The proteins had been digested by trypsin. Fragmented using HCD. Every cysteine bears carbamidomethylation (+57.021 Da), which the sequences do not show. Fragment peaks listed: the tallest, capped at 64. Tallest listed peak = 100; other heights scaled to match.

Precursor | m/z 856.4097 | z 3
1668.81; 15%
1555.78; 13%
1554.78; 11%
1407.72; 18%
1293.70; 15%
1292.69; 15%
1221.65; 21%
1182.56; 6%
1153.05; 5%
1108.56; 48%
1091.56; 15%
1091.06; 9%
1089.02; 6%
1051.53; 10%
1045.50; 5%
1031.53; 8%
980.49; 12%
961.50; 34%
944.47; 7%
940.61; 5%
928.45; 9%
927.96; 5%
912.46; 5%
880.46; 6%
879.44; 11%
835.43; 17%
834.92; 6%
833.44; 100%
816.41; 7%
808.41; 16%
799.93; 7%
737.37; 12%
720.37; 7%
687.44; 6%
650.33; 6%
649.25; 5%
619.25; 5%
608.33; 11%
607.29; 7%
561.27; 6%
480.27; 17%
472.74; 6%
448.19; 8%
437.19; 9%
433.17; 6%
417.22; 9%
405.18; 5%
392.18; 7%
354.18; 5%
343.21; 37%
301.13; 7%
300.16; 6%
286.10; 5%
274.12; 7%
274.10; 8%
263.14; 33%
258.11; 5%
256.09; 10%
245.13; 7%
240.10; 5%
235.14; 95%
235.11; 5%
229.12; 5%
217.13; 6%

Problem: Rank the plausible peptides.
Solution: YVESSFWNFDALFQPQQHPAR (0.99)

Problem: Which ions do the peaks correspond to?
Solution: 833.44 y7, 235.14 a2, 1108.56 y9, 343.21 y3, 961.50 y8, 263.14 b2, 1221.65 y10, 1407.72 y12, 480.27 y4, 1293.70 y11+i, 1292.69 y11, 1668.81 y14, 1555.78 y13+i, 608.33 y5, 1554.78 y13, 417.22 y7^2, 301.13 internal WN, 816.41 y7-17, 392.18 b3, 944.47 y8-17, 245.13 b2-18, 300.16 internal DAL, 834.92 y14^2, 472.74 y8-17^2, 235.11 internal SF, 1153.05 y19^2, 354.18 internal QPQ, 927.96 y15^2, 229.12 internal VE

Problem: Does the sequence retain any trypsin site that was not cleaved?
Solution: None present.

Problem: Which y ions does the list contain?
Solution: y3, y4, y5, y7, y8, y9, y10, y11, y12, y13, y14, y15 and y19.

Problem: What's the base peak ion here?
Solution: m/z 833.44: y7, the last 7 residues (PQQHPAR), charge 1+.

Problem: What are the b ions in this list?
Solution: b2 and b3.